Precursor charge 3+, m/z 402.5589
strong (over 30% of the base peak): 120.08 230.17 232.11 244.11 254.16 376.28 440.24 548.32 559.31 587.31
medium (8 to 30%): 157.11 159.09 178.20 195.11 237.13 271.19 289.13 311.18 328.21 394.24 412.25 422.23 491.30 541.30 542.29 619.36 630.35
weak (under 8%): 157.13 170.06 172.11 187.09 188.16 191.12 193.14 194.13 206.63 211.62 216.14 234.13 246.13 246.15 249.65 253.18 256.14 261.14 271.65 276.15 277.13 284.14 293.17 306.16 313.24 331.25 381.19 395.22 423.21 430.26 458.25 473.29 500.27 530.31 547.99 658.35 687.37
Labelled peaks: 120.08 -> immonium F, 159.09 -> immonium W, 211.62 -> b3-H2O^2, 230.17 -> intact tag, 237.13 -> b2-NH3, 246.15 -> y2^2, 254.16 -> b2, 256.14 -> internal-PW-CO, 284.14 -> internal-PW, 376.28 -> y1, 412.25 -> a3, 422.23 -> b3-H2O, 423.21 -> b3-NH3, 440.24 -> b3, 473.29 -> y2-H2O, 491.30 -> y2, 530.31 -> y3-H2O, 548.32 -> y3, 559.31 -> a4, 587.31 -> b4, 619.36 -> y4, 630.35 -> a5, 658.35 -> b5
Possible peptides:
  RPWFAGDK(tmt) (prob. 99%)
Mods: a TMT 6/10/11-plex tag on K8
Chemical formula: C54[13C]4H85N14[15N]O13
Monoisotopic mass: 1204.6556 Da
Mass error: -0.6 ppm
Matched intensity: 66%
Backbone bonds with an ion: 6 of 7
Residues the ladder does not order: R1-P2

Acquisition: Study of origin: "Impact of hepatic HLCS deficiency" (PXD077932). The biological material was derived from Mus musculus. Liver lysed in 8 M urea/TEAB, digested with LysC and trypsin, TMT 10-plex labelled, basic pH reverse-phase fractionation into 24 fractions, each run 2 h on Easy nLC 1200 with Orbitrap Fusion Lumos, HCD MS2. The proteins underwent trypsin digestion. Mass spectrometer Orbitrap Fusion Lumos, fragmentation HCD.